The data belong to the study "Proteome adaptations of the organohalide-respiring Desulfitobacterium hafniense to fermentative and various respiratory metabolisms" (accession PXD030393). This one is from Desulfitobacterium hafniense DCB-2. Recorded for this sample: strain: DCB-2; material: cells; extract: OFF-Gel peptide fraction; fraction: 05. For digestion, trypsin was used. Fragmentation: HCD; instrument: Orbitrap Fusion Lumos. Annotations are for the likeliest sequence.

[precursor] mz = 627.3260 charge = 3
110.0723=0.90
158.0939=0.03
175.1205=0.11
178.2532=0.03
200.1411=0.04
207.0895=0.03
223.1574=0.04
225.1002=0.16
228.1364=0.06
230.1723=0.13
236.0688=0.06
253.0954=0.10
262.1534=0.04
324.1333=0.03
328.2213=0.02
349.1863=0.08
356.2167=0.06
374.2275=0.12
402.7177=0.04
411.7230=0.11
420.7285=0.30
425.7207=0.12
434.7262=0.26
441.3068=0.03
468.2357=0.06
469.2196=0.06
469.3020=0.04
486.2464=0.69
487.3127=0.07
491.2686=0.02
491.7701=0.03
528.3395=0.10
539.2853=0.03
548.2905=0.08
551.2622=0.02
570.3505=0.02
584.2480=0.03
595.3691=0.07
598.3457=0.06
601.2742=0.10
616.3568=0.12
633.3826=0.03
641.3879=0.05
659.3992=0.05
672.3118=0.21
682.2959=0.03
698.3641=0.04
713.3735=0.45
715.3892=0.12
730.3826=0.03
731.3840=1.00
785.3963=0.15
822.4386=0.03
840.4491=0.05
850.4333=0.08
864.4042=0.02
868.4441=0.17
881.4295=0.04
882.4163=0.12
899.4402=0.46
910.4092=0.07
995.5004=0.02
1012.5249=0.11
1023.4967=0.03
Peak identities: no assignments
Peptide call: no confident match
Observed mass: 1878.956 Da